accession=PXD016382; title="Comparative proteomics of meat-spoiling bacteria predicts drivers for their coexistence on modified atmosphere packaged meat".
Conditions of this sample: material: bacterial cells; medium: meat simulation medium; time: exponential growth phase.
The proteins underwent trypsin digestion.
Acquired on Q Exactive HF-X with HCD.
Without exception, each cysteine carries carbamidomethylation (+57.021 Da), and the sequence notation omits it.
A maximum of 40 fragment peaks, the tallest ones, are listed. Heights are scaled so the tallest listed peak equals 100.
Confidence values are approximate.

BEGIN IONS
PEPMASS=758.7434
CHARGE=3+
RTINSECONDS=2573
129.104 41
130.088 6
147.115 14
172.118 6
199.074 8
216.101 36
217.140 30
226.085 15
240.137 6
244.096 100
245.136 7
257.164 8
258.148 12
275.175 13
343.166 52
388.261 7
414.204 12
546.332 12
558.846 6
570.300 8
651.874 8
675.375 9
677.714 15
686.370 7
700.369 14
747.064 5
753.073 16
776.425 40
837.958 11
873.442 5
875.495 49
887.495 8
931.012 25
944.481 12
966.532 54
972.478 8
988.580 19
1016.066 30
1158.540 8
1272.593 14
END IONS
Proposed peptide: NEVASVKEDGEKIVTESALQK (confidence 99%)
Modified residues: none
Calculated monoisotopic mass: 2273.1751 Da
Precursor error: +14.6 ppm
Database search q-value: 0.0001
Protein match: Large ribosomal subunit protein bL17 (rplQ, A0A2R7ZTY5)
Measured neutral mass: 2273.208 Da
Stretches of unproven order: N1-E2, K7-D9, G10-E11, S17-A18
Marked peaks: y1 = 147.115, y2 = 275.175, y3 = 388.261, y5 = 546.332, y6 = 675.375, y7 = 776.425, y8 = 875.495, y9 = 988.580, y10^2 = 558.846, y12^2 = 651.874, y15^2 = 837.958, y16^2 = 887.495, y17^2 = 931.012, y18^2 = 966.532, y19^2 = 1016.066, y19^3 = 677.714, b2 = 244.096, b3 = 343.166, b4 = 414.204, b9 = 972.478, b11 = 1158.540, b13^2 = 700.369, y1-H2O = 129.104, y1-NH3 = 130.088, y2-H2O = 257.164, y2-NH3 = 258.148, b2-H2O = 226.085, a2 = 216.101, a9 = 944.481, prec-NH3^3 = 753.073